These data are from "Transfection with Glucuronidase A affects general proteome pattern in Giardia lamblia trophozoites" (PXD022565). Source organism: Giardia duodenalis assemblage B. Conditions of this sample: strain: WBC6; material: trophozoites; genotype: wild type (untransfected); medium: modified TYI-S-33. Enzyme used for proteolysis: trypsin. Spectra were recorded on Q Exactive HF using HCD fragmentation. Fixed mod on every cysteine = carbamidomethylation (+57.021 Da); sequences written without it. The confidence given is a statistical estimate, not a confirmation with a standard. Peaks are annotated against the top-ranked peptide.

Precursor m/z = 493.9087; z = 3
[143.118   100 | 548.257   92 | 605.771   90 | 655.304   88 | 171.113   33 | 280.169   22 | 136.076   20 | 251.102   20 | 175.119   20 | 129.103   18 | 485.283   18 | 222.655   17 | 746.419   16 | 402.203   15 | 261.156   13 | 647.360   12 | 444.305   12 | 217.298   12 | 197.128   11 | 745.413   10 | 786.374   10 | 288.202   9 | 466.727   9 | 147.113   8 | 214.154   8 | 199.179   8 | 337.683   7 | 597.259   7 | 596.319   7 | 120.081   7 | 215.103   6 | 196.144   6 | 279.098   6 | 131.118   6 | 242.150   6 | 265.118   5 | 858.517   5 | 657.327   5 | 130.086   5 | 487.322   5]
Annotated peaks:
Imm-Y 136.076
a2 143.118
b2 171.113
y1 175.119
int. VD 215.103
y3^2 222.655
int. DY-28 251.102
int. DY 279.098
y4^2 280.169
y2 288.202
y5^2 337.683
y6^2 402.203
y3 444.305
y7^2 466.727
y8^2 548.257
y9-17^2 597.259
y9^2 605.771
y10^2 655.304
y5-17 657.327
y6-17 786.374
Best match: GLVDYEEDDRLR - 99%
Explained intensity: 76% | Bond coverage: 10 of 11 | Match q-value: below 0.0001 | Taxon: Giardia duodenalis | Neutral mass: 1478.704 Da | Order taken from the database: G1-L2